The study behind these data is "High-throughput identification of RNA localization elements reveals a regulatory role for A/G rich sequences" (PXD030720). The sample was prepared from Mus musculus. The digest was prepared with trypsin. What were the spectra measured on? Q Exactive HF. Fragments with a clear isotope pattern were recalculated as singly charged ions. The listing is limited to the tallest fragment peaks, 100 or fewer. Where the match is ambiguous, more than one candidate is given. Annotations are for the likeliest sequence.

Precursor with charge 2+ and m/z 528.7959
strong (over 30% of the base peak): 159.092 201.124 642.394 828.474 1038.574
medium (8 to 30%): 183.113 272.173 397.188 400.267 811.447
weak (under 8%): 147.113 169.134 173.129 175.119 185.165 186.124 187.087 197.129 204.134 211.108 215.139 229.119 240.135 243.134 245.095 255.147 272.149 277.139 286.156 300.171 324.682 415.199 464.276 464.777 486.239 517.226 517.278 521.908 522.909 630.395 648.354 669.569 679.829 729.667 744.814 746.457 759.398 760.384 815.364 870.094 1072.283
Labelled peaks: 175.12: y(1) +R, 272.17: y(2) +P, 400.27: y(3) +K, 642.39: y(5) +LE, 828.47: y(6) +W, 464.28: y(7)++ +V, 229.12: b(2) +EV, 415.20: b(3) +W, 255.15: y(2)-NH3, 811.45: y(6)-NH3, 211.11: b(2)-H2O, 397.19: b(3)-H2O, 201.12: a(2), 215.14: int LE-CO, 243.13: int LE, 286.16: int VW, 300.17: int WL, 159.09: W immonium
Call: EVWLEKPR
P(correct): 99%
Modifications: none
Error: +0.8 ppm
Matched intensity: 74%
Bond coverage: 6 of 7
Observed mass: 1055.577 Da
Order not shown by the fragments: L4-E5